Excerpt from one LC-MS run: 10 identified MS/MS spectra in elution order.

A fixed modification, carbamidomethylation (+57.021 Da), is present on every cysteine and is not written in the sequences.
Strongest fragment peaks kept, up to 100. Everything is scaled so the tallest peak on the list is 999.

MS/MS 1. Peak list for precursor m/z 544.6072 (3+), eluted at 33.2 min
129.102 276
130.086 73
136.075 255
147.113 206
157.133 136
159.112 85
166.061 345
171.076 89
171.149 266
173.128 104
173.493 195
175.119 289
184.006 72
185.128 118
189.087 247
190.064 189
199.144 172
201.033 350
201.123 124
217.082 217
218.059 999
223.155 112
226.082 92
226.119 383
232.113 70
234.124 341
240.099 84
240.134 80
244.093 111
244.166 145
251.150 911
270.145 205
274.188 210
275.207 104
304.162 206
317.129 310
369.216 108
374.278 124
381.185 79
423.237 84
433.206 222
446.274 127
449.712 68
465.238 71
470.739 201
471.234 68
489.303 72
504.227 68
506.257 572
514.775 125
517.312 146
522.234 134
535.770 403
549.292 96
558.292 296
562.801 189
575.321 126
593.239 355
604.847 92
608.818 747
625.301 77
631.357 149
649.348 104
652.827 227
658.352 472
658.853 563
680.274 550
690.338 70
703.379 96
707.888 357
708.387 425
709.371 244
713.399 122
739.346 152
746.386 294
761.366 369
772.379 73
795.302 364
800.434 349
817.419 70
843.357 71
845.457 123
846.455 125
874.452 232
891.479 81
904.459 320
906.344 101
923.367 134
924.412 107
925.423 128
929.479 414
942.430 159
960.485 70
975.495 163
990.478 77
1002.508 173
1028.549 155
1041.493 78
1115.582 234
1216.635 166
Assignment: GCVVTSVESSHDVKK, firm
Ions assigned: 218.059 is b_2 | 608.818 is y_11++ | 506.257 is y_9-NH3++ | 658.853 is y_12++ isotope | 658.352 is y_12++ | 708.387 is y_13++ isotope | 929.479 is y_8 | 707.888 is y_13++ | 800.434 is y_7 | 317.129 is b_3 | 558.292 is y_10++ | 129.102 is y_1-H2O | 1115.582 is y_10 | 147.113 is y_1 | 190.064 is a_2 | 1216.635 is y_11 | 1028.549 is y_9 | 514.775 is y_9++ | 374.278 is y_3 | 713.399 is y_6 | 649.348 is y_12-H2O++ | 275.207 is y_2 | 549.292 is y_10-H2O++ | 130.086 is y_1-NH3 | 489.303 is y_4 | 465.238 is y_8++
Another precursor seems to contribute: IHPEASHPAAIQQDSCEER, charge 4, m/z 544.50; its peaks: 175.119 is y_1 | 251.150 is b_2 | 304.162 is y_2 | 433.206 is y_3 | 593.239 is y_4 | 680.274 is y_5 | 772.379 is b_7 | 795.302 is y_6

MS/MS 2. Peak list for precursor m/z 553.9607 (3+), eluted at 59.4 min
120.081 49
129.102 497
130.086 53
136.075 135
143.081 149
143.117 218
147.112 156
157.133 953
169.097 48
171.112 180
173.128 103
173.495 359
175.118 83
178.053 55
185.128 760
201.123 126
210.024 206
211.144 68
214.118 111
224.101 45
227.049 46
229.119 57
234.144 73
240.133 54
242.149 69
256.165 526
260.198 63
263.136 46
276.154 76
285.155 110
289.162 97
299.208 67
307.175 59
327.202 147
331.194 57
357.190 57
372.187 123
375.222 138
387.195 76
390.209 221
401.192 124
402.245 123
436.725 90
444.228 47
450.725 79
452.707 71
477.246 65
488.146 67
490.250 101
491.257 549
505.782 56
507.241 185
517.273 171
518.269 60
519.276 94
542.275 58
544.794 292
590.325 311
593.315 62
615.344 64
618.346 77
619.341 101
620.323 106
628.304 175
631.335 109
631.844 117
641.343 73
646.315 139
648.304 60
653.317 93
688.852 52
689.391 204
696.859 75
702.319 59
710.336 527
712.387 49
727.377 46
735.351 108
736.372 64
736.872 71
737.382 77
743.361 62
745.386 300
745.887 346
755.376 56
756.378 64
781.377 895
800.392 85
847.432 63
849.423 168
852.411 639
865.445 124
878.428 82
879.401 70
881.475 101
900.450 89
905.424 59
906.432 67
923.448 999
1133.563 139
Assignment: VAPMKGQVCVVTGASR, firm
Ions assigned: 491.257 is y_5 | 745.887 is y_14++ isotope | 590.325 is y_6 | 745.386 is y_14++ | 390.209 is y_4 | 143.117 is a_2 | 689.391 is y_7 | 171.112 is b_2 | 849.423 is y_8 | 1133.563 is y_11 | 631.335 is y_12++ | 175.118 is y_1 | 696.859 is y_13++ | 736.872 is y_14-NH3++ | 477.246 is b_9-H2O++ | 736.372 is y_14-H2O++ | 712.387 is b_7
Another precursor seems to contribute: ALAAAGYDVEK, charge 2, m/z 554.29; its peaks: 147.112 is y_1 | 185.128 is b_2 | 256.165 is b_3 | 276.154 is y_2 | 327.202 is b_4 | 375.222 is y_3 | 490.250 is y_4 | 653.317 is y_5 | 710.336 is y_6 | 781.377 is y_7 | 852.411 is y_8 | 923.448 is y_9

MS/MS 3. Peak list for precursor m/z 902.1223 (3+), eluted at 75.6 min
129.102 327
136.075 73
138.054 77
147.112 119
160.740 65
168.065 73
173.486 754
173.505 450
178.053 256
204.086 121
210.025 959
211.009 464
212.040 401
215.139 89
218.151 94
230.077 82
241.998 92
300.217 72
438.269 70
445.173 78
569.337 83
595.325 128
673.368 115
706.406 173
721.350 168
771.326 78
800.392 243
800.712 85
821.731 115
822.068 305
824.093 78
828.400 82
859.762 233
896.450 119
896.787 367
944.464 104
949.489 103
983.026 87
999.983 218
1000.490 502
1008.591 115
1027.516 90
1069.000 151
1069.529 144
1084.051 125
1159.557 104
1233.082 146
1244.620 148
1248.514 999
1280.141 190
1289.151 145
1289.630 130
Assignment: KLGAQAHPFVVDCSQREEIYSAAK, good
Ions assigned: 1000.490 is y_17++ isotope | 896.787 is parent-NH3+++ isotope | 129.102 is y_1-H2O | 822.068 is y_22+++ isotope | 999.983 is y_17++ | 1280.141 is y_23-NH3++ | 706.406 is b_7 | 721.350 is y_12++ | 147.112 is y_1 | 896.450 is parent-NH3+++ | 821.731 is y_22+++ | 1159.557 is y_20-NH3++ | 218.151 is y_2 | 569.337 is b_6 | 828.400 is y_14++ | 136.075 is immonium Y

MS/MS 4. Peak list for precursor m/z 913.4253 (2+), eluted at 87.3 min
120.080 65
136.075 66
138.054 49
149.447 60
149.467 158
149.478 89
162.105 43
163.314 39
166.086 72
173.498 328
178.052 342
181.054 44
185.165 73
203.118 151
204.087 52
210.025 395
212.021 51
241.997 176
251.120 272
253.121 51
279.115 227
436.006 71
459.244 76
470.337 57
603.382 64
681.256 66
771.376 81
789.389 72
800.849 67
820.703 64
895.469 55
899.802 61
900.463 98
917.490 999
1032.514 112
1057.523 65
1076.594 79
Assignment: FMADTDLDPGCTLNKK, good
Ions assigned: 917.490 is y_8 | 251.120 is a_2 | 279.115 is b_2 | 1032.514 is y_9 | 900.463 is y_8-NH3 | 459.244 is y_8++ | 681.256 is b_6 | 120.080 is immonium F | 603.382 is y_5

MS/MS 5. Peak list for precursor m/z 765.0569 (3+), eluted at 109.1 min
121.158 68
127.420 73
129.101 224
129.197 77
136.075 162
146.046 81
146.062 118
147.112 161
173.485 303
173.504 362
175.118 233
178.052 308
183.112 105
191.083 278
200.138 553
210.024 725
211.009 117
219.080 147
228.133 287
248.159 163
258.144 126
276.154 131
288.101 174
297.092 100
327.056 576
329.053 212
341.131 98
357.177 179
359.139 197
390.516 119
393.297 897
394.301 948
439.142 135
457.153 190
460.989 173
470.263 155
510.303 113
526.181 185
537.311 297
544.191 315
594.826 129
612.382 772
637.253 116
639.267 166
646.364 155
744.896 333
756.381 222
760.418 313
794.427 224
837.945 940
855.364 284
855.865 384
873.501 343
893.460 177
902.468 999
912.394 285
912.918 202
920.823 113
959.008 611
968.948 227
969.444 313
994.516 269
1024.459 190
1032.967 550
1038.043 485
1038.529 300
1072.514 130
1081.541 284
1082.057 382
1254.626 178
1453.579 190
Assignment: MSSALESVTVNNRPLEMSVTK, firm
Ions assigned: 902.468 is y_16++ | 837.945 is y_15++ | 959.008 is y_17++ | 1038.043 is y_19++ | 744.896 is y_13++ | 191.083 is a_2 | 994.516 is y_18++ | 794.427 is y_14++ | 129.101 is y_1-H2O | 359.139 is b_4-H2O | 893.460 is y_16-H2O++ | 288.101 is b_3-H2O | 248.159 is y_2 | 147.112 is y_1 | 219.080 is b_2

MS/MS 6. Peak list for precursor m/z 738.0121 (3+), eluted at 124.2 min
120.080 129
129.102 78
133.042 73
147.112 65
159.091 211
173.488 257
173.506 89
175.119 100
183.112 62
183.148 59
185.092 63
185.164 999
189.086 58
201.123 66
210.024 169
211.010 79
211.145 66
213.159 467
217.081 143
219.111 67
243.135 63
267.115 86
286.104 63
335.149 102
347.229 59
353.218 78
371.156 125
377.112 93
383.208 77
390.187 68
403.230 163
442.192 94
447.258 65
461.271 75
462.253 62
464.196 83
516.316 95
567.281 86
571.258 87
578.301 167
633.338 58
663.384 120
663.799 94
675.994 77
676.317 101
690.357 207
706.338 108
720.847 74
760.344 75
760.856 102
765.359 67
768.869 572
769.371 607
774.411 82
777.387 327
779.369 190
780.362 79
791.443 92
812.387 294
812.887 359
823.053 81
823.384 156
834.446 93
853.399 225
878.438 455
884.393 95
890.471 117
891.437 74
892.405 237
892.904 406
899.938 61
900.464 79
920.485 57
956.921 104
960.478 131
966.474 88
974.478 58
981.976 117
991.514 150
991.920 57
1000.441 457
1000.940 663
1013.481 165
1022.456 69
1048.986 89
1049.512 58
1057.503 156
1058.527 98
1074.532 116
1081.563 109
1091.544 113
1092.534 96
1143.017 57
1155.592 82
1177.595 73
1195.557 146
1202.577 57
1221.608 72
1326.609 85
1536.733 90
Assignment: VLSECSPLMNDIFNKECR, firm
Ions assigned: 185.164 is a_2 | 1000.940 is y_16++ isotope | 769.371 is y_12++ isotope | 768.869 is y_12++ | 213.159 is b_2 | 1000.441 is y_16++ | 892.904 is y_14++ isotope | 812.887 is y_13++ isotope | 812.387 is y_13++ | 892.405 is y_14++ | 853.399 is y_6 | 1195.557 is y_9 | 120.080 is immonium F | 706.338 is y_5 | 956.921 is y_15++ | 335.149 is y_2 | 175.119 is y_1 | 663.799 is y_10++ | 377.112 is int. SEC | 1536.733 is y_12 | 966.474 is y_7 | 571.258 is b_5-H2O | 1326.609 is y_10 | 464.196 is y_3 | 760.344 is y_12-NH3++ | 133.042 is immonium C(cam) | 991.920 is y_16-NH3++
Another precursor seems to contribute: LGEHNIDVLEGNEQFINAAK, charge 3, m/z 737.71; its peaks: 147.112 is y_1 | 403.230 is y_4 | 516.316 is y_5 | 663.384 is y_6 | 779.369 is b_7 | 791.443 is y_7 | 878.438 is b_8 | 920.485 is y_8 | 1091.544 is y_10

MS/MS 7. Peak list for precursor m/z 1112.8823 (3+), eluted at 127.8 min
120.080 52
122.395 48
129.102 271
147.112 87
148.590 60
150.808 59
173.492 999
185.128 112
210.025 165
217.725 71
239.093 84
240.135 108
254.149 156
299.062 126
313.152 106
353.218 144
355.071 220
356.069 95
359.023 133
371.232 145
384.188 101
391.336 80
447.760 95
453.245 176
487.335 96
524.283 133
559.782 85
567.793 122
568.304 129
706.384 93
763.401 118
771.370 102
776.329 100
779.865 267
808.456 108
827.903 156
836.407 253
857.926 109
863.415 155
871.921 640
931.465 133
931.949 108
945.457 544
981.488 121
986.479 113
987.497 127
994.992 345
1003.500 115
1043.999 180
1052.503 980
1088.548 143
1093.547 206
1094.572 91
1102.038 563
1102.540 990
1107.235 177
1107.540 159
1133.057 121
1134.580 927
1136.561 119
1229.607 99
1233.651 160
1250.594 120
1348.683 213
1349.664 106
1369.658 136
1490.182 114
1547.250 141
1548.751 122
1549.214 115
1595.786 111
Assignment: LKETEYDVRDHGDLAFVDVPNDSSFQIVK, good
Ions assigned: 1102.540 is b_19++ isotope | 1052.503 is b_18++ | 1134.580 is b_9 | 871.921 is b_15++ | 1102.038 is b_19++ | 945.457 is b_16++ | 994.992 is b_17++ | 129.102 is y_1-H2O | 779.865 is b_13++ | 836.407 is b_14++ | 1348.683 is y_12 | 1043.999 is b_18-NH3++ | 453.245 is y_8-H2O++ | 1233.651 is y_11 | 863.415 is b_15-NH3++ | 371.232 is b_3 | 353.218 is b_3-H2O | 1369.658 is b_11-NH3 | 567.793 is b_9++ | 986.479 is b_17-NH3++ | 185.128 is int. LA | 1595.786 is b_28++ | 808.456 is y_7 | 1229.607 is y_22++ | 147.112 is y_1 | 120.080 is immonium F

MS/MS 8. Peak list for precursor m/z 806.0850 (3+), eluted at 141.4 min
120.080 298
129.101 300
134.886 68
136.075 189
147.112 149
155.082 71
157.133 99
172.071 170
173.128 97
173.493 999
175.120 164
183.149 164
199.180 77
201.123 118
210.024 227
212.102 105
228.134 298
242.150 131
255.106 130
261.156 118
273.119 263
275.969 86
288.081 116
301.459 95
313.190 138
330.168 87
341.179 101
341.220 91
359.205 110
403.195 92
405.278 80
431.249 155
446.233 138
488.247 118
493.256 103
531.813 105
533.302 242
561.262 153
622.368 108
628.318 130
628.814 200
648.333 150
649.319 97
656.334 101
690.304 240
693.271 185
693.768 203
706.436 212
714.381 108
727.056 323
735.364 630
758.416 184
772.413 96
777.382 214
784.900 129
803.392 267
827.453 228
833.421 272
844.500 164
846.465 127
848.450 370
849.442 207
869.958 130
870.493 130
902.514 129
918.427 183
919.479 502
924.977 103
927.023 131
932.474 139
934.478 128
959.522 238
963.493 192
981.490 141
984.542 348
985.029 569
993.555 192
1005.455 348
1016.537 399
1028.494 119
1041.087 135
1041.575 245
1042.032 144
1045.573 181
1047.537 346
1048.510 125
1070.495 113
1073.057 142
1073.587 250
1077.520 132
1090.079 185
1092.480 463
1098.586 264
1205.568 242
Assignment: LKQQQLDMLILSSDLEDSSPR, firm
Ions assigned: 919.479 is b_16-H2O++ | 1092.480 is y_10 | 1005.455 is y_9 | 803.392 is y_7 | 1098.586 is b_9 | 1205.568 is y_11 | 690.304 is y_6 | 918.427 is y_8 | 175.120 is y_1 | 561.262 is y_5 | 1073.057 is b_19++ | 446.233 is y_4 | 359.205 is y_3 | 493.256 is b_8++
Another precursor seems to contribute: KVEEEVINDQALQALSDSLGTR, charge 3, m/z 805.75; its peaks: 533.302 is y_5 | 648.333 is y_6 | 735.364 is y_7 | 827.453 is b_7 | 848.450 is y_8

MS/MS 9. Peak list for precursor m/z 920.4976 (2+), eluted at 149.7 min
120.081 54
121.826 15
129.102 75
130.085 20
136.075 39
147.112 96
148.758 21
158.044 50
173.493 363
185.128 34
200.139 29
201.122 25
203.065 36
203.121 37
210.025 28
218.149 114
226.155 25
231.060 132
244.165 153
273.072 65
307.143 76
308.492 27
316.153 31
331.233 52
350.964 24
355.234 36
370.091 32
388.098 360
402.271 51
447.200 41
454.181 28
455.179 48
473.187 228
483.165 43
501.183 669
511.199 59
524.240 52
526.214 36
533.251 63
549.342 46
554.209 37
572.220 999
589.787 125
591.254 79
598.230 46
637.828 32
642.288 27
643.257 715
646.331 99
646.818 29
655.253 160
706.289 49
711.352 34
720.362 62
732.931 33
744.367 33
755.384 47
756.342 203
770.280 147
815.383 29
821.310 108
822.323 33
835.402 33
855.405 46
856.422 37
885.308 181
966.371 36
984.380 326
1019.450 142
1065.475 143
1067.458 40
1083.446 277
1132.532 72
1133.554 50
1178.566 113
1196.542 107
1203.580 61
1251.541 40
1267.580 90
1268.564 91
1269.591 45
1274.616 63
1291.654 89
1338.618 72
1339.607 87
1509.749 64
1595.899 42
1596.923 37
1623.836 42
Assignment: ARESYVETELIFALAK, firm
Ions assigned: 1065.475 is b_9 | 589.787 is b_10++ | 218.149 is y_2 | 1178.566 is b_10 | 646.331 is b_11++ | 147.112 is y_1 | 1291.654 is b_11 | 129.102 is y_1-H2O | 1509.749 is b_13 | 533.251 is b_9++ | 1274.616 is b_11-NH3 | 120.081 is immonium F | 331.233 is y_3 | 524.240 is b_9-H2O++ | 402.271 is y_4 | 755.384 is b_13++ | 549.342 is y_5 | 136.075 is immonium Y | 711.352 is b_12-NH3++ | 835.402 is b_7 | 637.828 is b_11-NH3++ | 200.139 is y_2-H2O | 201.122 is y_2-NH3 | 130.085 is y_1-NH3

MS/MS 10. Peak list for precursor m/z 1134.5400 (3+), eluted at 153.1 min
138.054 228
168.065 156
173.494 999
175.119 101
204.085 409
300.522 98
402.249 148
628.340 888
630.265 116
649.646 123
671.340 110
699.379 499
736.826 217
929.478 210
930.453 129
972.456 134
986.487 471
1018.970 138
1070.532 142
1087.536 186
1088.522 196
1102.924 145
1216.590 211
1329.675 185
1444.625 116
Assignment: DAGADKIDWGDDAAAASEITVLETGTEAPEGVAR, good
Ions assigned: 628.340 is y_6 | 699.379 is y_7 | 986.487 is y_10 | 736.826 is b_15++ | 1216.590 is y_12 | 929.478 is y_9 | 1087.536 is y_11 | 1329.675 is y_13 | 402.249 is y_4 | 1070.532 is y_11-NH3 | 972.456 is b_9 | 630.265 is b_12++ | 671.340 is b_7 | 175.119 is y_1

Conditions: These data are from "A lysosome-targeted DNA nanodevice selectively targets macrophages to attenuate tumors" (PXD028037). Species sampled: Mus musculus. Proteolytic enzyme: trypsin. Fragmentation by HCD; spectra measured on Orbitrap Fusion Lumos.